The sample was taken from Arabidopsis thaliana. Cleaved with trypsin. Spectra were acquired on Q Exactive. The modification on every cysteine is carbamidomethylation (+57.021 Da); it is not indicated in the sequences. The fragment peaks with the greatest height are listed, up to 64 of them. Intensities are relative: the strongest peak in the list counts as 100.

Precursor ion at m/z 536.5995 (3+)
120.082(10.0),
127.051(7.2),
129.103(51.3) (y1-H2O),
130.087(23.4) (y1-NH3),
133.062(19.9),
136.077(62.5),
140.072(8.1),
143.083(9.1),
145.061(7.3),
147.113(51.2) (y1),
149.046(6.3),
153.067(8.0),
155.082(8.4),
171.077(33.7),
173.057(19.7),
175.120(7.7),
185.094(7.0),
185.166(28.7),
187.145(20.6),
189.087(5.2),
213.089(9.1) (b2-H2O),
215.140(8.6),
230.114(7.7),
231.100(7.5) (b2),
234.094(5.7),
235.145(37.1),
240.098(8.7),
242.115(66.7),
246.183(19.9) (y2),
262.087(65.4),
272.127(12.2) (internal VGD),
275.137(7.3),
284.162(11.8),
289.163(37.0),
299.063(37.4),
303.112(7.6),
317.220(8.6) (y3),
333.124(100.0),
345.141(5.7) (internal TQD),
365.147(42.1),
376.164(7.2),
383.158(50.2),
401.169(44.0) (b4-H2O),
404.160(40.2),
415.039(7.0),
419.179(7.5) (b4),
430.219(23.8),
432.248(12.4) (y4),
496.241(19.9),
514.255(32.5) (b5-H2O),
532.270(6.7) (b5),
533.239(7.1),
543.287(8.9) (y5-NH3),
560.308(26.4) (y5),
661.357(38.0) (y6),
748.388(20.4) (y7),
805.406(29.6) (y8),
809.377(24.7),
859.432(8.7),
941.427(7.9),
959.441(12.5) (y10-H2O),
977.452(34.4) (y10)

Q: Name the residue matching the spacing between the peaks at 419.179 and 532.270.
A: The residue mass of leucine or isoleucine (L/I) is 113.084, which matches the gap of 113.091.

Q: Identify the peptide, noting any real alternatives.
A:
1. ETSTIVGDGSTQDAVK	very high

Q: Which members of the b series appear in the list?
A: b2, b4 and b5.

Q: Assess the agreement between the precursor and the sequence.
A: Error +5.0 ppm vs. calculated m/z 536.5968.

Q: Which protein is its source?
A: Chaperonin 60 subunit beta 1, chloroplastic (CPN60B1, P21240), residues 382 to 397.